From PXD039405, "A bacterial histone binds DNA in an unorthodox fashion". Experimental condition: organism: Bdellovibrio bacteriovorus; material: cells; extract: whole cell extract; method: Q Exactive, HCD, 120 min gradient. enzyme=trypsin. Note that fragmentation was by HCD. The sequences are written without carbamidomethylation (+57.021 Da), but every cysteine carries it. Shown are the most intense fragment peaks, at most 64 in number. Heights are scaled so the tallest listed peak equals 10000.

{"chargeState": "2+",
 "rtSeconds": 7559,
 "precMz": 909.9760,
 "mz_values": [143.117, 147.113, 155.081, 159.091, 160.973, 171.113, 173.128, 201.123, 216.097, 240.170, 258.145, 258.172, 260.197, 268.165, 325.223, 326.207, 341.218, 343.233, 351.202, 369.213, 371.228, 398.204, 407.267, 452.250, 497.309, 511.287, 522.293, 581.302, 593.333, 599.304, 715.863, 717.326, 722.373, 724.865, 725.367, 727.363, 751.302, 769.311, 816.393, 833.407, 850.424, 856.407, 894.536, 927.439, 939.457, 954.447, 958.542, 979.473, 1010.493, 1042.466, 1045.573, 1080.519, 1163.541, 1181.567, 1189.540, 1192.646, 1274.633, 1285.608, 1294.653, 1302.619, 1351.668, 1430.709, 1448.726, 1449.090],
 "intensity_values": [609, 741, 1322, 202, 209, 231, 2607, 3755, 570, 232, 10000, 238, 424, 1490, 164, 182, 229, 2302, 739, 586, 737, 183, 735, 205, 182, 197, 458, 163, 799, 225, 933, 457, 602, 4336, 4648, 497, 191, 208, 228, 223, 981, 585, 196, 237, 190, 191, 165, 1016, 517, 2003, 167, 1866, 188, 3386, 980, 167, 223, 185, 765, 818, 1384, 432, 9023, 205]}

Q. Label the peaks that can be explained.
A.
143.117	int. LG-CO
147.113	y1
155.081	int. PG
171.113	int. LG
173.128	a2
201.123	b2
258.145	b3
260.197	y2
268.165	int. GLP
343.233	a4
369.213	int. PGLT
371.228	b4
407.267	y3
522.293	y4
593.333	y5
599.304	int. PGLTTE
715.863	y13-H2O(2+)
722.373	y6
724.865	y13(2+)
725.367	y13(2+) M+1
833.407	y7-NH3
850.424	y7
979.473	y8
1080.519	y9
1181.567	y10
1294.653	y11
1351.668	y12
1430.709	y13-H2O
1448.726	y13

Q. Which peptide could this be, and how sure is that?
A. SLGLPGLTTEQEADFIK (high, 99%)

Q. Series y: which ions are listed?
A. y1, y2, y3, y4, y5, y6, y7, y8, y9, y10, y11, y12 and y13.

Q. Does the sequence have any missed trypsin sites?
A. Zero missed sites.

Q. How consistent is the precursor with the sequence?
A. The expected m/z is 909.9778, making the error -2.0 ppm.

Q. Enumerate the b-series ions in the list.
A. b2, b3 and b4.